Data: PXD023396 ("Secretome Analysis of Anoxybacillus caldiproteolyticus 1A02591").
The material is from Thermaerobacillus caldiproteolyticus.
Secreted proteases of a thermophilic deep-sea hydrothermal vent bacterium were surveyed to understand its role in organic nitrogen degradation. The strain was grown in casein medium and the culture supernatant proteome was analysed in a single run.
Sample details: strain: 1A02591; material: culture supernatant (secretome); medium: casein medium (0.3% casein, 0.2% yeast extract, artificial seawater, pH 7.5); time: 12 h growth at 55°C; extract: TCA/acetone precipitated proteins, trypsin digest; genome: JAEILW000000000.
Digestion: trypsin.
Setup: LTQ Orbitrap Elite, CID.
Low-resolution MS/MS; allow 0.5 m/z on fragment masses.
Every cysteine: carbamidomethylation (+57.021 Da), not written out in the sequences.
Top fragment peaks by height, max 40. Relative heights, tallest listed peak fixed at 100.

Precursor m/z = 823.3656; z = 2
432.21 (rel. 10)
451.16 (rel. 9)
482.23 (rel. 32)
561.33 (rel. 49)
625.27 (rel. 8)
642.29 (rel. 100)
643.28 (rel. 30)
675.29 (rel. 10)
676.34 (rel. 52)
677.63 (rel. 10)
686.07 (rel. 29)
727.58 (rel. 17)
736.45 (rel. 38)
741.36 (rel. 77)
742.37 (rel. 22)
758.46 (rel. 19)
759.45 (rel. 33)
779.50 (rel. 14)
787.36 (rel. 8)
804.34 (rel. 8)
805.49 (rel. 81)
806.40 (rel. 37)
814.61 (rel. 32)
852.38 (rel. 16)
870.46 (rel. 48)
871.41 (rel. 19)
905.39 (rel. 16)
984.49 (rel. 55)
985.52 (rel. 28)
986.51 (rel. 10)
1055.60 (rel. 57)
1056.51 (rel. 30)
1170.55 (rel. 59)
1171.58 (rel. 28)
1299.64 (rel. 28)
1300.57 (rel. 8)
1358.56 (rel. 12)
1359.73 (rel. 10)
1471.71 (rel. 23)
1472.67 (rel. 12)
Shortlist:
- SSTAEDANEVCGHIR - 0.99
Mods: only the fixed ones; Matched intensity: 69%; Organism: Thermaerobacillus caldiproteolyticus
Matched peaks: [(482.23, "y4+"), (625.27, "y5-NH3+"), (642.29, "y5+"), (643.28, "y5+ 13C"), (686.07, "y12++"), (736.45, "y13++ or b14++"), (741.36, "y6+"), (742.37, "y6+ 13C"), (814.61, "p-H2O++"), (852.38, "y7-H2O+"), (870.46, "y7+"), (871.41, "y7+ 13C"), (905.39, "b9+"), (984.49, "y8+"), (985.52, "y8+ 13C"), (1055.60, "y9+"), (1056.51, "y9+ 13C"), (1170.55, "y10+"), (1171.58, "y10+ 13C"), (1299.64, "y11+"), (1300.57, "y11+ 13C"), (1358.56, "b13+"), (1359.73, "b13+ 13C"), (1471.71, "y13+"), (1472.67, "y13+ 13C")]